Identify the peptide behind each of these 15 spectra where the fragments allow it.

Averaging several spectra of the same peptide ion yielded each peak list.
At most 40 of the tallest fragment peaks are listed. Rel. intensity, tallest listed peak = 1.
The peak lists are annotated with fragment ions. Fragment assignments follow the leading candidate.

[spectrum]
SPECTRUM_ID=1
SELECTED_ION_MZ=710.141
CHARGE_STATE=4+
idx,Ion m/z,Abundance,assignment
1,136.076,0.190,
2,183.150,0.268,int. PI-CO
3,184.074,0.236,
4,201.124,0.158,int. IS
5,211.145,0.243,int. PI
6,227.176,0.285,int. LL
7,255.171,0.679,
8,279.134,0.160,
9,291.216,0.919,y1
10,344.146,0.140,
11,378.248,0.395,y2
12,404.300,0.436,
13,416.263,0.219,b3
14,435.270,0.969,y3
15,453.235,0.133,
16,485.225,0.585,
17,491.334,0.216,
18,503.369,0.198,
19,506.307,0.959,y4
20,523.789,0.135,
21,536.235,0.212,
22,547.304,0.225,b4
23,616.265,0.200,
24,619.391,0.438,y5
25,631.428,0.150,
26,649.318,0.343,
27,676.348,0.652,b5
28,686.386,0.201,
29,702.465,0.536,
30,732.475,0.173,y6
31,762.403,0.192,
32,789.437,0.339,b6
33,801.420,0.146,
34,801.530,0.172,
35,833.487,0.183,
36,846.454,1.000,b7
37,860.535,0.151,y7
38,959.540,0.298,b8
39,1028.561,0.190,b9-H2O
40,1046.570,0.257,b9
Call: [+144.1021]-GTLMELGISPIVTSGMVM[+15.9949]QLLAGSK[+144.1021], toss-up, 50% / [+144.1021]-GTLMELGISPIVTSGM[+15.9949]VMQLLAGSK[+144.1021], toss-up, 45%
The site of the modification is ambiguous.

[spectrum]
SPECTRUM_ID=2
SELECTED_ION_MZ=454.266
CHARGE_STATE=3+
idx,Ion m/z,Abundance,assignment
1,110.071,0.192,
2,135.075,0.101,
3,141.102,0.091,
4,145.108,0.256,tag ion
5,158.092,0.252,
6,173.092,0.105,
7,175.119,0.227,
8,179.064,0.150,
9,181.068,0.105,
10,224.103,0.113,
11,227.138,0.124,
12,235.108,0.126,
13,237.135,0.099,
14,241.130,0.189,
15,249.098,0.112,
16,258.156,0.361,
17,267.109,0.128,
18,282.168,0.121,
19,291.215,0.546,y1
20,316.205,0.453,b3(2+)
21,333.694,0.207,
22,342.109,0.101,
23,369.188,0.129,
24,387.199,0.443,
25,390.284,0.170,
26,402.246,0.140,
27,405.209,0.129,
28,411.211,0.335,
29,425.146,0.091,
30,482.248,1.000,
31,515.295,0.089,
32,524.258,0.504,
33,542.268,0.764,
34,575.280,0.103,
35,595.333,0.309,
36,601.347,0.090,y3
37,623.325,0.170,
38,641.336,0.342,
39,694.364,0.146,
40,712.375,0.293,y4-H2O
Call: [+144.1021]-K[+144.1021]VDEFYK[+144.1021], very likely, 90%

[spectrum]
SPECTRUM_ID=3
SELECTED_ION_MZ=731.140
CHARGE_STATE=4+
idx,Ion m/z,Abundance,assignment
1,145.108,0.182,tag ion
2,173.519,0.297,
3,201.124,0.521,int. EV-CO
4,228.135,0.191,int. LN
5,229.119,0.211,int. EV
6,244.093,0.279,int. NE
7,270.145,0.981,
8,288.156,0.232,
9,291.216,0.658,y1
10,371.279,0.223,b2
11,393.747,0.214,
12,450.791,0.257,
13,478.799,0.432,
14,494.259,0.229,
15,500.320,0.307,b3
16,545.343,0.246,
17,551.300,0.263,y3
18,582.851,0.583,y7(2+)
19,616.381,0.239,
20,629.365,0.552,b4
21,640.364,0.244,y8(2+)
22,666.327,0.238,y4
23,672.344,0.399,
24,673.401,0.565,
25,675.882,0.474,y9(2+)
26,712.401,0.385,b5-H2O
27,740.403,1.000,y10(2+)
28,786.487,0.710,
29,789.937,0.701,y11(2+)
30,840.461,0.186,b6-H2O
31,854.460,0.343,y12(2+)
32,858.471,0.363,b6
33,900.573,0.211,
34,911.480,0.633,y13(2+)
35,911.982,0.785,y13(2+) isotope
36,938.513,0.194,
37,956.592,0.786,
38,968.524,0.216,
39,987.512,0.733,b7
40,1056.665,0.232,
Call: [+144.1021]-LIEETQELNEVEADLIK[+144.1021]DMEK[+144.1021], near certain, 99%

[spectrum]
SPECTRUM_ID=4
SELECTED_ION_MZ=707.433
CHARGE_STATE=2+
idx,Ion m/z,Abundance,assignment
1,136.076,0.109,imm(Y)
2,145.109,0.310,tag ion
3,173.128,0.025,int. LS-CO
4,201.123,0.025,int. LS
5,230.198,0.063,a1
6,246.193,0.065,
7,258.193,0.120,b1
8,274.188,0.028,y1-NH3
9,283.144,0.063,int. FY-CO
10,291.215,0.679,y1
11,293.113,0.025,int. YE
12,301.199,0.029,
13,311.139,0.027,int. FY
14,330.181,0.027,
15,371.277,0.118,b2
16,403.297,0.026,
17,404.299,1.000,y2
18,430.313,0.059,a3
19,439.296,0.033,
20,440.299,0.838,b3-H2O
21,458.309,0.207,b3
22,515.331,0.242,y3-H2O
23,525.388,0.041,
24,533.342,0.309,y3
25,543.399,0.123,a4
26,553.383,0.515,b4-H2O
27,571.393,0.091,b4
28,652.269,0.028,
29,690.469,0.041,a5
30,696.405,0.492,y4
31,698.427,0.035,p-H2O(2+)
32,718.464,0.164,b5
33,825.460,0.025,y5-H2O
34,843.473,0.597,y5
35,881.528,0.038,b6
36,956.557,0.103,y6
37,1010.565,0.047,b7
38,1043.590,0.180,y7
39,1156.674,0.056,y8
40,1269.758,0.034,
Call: [+144.1021]-LLSIFYELK[+144.1021], near certain, 99%

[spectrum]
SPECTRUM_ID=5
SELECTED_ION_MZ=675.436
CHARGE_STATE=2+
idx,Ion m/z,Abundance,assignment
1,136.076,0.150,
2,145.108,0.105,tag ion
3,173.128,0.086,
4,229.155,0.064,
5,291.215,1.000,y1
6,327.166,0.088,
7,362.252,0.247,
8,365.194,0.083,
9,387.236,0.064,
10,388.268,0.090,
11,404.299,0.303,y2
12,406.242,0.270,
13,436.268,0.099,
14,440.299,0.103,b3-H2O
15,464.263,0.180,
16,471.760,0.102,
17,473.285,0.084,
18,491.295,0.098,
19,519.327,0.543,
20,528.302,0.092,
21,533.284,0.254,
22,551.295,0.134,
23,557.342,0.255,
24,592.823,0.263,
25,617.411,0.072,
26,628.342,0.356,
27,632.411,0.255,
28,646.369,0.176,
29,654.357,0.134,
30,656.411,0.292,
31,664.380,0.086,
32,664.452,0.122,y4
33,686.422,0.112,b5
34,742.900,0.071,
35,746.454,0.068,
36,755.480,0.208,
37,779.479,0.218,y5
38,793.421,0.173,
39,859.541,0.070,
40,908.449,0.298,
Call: [+144.1021]-LVTLDFLLK[+144.1021], near certain, 99%

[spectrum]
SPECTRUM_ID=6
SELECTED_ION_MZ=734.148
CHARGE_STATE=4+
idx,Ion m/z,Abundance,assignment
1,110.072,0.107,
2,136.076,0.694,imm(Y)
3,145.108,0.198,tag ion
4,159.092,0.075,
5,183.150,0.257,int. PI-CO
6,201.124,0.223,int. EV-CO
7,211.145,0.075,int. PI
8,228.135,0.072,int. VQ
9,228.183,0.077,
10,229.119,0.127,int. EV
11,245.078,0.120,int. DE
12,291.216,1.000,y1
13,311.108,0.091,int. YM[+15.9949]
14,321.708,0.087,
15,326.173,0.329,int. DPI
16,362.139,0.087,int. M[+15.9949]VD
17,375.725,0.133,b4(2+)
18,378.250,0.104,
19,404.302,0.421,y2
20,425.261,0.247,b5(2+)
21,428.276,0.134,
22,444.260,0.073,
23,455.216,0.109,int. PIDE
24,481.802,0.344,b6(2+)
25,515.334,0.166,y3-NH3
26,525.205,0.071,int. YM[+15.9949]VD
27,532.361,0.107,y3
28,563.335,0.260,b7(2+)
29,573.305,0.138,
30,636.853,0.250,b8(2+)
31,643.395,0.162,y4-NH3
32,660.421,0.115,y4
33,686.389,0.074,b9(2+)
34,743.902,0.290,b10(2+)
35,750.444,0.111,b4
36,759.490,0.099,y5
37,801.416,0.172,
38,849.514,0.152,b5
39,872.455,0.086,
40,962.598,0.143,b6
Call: [+144.1021]-K[+144.1021]GFEVIYM[+15.9949]VDPIDEYAVQQLK[+144.1021], near certain, 99%

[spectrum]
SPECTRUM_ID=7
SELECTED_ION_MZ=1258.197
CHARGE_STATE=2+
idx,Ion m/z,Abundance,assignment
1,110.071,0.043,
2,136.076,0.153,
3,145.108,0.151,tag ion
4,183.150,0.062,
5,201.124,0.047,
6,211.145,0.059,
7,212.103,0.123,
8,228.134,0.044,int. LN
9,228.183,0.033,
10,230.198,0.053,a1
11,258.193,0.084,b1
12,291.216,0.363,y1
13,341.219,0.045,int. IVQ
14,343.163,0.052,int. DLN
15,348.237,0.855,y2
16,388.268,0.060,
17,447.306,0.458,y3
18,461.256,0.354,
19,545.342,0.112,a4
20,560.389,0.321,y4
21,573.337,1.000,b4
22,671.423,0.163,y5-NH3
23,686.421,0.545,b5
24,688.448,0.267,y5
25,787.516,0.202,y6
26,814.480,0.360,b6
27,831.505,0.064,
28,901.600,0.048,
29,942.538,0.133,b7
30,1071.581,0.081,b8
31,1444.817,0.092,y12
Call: [+144.1021]-ISDILQQESDLNDIVQLVGK[+144.1021], near certain, 99%

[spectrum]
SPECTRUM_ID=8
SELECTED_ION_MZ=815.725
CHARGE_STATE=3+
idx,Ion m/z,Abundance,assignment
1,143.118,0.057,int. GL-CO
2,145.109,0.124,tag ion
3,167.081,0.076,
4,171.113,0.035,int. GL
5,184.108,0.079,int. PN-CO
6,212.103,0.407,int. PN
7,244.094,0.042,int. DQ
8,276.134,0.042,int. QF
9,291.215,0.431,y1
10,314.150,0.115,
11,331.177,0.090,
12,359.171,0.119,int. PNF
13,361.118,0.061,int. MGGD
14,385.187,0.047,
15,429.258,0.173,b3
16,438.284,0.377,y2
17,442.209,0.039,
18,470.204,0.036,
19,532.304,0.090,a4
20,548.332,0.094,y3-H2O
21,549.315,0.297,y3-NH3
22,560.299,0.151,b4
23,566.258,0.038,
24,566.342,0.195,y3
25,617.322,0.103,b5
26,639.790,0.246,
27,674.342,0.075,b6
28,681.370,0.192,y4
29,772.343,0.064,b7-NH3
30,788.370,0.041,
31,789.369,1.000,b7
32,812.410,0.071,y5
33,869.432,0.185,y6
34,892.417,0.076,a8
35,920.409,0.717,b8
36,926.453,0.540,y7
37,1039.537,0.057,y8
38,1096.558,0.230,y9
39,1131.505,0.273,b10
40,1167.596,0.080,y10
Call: [+144.1021]-LGNMGGDMPNFAGLGGMDQFK[+144.1021], near certain, 99%

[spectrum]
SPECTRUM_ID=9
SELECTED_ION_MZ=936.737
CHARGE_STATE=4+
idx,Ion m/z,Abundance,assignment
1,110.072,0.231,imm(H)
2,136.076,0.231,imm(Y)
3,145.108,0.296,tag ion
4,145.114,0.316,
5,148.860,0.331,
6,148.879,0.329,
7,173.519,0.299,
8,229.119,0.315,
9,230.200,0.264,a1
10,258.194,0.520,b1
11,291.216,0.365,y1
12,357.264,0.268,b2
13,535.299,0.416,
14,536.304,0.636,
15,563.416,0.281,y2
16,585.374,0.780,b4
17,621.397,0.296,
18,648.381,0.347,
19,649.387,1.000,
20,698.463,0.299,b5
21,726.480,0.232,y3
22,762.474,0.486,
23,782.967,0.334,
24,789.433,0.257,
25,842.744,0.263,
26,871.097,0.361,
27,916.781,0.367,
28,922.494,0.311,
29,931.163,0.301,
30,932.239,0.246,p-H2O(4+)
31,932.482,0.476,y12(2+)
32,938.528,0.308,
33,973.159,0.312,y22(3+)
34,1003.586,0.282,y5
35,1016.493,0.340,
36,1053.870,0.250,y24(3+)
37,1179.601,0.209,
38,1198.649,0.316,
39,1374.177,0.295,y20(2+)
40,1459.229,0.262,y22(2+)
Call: [+144.1021]-IVEVIEGLSSSESHIRNEC[+57.0215]ENTLNYYK[+144.1021]K[+144.1021], very likely, 90%

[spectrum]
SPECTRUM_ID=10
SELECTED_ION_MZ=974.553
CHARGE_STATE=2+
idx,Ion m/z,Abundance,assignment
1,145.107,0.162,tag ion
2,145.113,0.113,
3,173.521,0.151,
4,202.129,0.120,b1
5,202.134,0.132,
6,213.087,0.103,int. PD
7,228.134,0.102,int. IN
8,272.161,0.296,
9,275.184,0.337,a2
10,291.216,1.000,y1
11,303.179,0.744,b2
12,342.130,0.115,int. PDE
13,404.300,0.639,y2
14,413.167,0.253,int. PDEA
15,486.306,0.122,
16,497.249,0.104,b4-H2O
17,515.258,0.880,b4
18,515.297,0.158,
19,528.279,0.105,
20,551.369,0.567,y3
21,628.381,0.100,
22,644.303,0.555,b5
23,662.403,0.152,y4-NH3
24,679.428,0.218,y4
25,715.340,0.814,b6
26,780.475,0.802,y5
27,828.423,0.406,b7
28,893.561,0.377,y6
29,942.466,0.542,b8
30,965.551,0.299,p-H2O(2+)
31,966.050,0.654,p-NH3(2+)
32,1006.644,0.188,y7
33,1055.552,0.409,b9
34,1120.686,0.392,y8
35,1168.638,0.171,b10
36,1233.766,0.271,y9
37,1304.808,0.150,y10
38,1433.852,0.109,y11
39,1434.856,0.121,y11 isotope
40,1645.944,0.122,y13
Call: [+144.1021]-GTPDEAINLITQFLK[+144.1021], near certain, 99%

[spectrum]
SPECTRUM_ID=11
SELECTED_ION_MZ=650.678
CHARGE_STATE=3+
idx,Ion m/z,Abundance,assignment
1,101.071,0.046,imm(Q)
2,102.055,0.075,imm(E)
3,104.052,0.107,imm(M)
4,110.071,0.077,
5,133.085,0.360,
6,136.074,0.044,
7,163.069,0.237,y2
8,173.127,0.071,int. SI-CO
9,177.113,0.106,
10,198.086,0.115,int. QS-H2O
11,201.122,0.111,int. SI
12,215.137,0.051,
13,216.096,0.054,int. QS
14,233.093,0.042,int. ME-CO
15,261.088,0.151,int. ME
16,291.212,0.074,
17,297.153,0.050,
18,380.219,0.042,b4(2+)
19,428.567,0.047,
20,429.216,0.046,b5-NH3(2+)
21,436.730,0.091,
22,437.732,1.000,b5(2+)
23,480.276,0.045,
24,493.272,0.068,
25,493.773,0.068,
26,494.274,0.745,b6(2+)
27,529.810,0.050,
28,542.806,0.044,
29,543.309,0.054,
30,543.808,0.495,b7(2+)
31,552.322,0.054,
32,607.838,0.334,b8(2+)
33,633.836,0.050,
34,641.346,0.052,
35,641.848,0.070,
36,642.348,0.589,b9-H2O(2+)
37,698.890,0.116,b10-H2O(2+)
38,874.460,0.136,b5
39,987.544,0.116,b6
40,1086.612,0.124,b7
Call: [+144.1021]-K[+144.1021]NNNDLVQSIMELSG, very likely, 90%

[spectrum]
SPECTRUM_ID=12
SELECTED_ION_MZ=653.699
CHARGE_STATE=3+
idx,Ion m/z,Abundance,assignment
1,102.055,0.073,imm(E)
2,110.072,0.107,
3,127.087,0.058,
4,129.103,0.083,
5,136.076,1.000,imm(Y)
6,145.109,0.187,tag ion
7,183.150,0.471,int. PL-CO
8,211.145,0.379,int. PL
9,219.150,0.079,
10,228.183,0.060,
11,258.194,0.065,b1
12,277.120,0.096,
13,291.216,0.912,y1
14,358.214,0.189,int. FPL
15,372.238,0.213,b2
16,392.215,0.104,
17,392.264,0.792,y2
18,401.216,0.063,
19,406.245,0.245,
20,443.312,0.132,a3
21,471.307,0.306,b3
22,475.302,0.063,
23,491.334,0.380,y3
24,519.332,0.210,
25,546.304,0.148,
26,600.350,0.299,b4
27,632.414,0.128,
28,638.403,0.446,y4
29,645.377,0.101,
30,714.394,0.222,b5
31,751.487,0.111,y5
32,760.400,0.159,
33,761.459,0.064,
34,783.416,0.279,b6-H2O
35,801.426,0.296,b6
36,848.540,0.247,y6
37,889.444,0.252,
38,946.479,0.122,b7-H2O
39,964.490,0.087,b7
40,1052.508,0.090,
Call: [+144.1021]-LNVENSYFPLFVTK[+144.1021], near certain, 99%

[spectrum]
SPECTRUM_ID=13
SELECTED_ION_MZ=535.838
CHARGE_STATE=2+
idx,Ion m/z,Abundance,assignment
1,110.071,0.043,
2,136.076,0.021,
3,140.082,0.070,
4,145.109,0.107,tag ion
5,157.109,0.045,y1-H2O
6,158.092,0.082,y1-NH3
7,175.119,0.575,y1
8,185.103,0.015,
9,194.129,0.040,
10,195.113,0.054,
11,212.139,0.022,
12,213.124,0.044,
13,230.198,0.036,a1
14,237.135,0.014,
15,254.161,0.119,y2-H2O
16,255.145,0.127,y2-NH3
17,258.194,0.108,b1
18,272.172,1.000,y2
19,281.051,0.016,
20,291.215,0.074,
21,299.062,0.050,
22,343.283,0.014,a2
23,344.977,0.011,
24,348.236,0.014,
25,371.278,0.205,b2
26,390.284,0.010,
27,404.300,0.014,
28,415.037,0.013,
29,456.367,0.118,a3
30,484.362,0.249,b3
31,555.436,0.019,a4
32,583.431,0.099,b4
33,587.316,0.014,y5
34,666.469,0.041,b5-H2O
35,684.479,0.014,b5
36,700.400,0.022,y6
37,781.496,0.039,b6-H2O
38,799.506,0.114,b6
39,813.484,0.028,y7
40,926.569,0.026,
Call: [+144.1021]-LLIVTDPR, near certain, 99%

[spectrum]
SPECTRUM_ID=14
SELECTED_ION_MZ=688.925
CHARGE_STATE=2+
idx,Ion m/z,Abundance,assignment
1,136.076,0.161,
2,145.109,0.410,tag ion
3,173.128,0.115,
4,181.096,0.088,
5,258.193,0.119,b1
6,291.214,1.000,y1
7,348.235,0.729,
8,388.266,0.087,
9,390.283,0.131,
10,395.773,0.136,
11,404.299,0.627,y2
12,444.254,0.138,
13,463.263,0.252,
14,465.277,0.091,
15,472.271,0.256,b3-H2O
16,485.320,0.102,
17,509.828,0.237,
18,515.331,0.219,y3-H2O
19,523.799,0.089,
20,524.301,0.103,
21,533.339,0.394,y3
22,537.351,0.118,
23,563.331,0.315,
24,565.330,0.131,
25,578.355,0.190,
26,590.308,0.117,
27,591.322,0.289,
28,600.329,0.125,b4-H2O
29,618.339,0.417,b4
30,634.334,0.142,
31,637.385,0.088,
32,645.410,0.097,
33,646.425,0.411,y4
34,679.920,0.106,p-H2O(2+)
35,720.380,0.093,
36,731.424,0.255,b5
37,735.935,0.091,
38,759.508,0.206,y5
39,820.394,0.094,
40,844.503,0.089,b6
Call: [+144.1021]-LMTQLIELK[+144.1021], near certain, 99%

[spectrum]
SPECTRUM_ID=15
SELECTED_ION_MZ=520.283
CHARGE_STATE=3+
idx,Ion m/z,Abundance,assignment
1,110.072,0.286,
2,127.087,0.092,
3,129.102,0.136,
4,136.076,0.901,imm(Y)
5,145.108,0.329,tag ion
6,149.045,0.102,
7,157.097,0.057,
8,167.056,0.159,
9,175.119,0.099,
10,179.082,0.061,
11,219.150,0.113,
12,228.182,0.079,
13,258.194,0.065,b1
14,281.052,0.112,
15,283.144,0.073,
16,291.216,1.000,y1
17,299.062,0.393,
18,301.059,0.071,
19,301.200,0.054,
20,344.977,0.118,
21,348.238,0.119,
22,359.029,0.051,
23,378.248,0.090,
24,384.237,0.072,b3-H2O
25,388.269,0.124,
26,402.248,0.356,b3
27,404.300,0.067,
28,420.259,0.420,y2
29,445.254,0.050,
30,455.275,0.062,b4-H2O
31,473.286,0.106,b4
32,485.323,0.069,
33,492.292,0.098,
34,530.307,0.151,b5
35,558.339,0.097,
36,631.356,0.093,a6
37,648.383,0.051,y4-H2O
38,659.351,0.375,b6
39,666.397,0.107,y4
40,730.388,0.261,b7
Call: [+144.1021]-LGSAGEAYFVEK[+144.1021], near certain, 99%

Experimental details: The sample originates from Plasmodium falciparum. The technique used to fragment the peptides was HCD.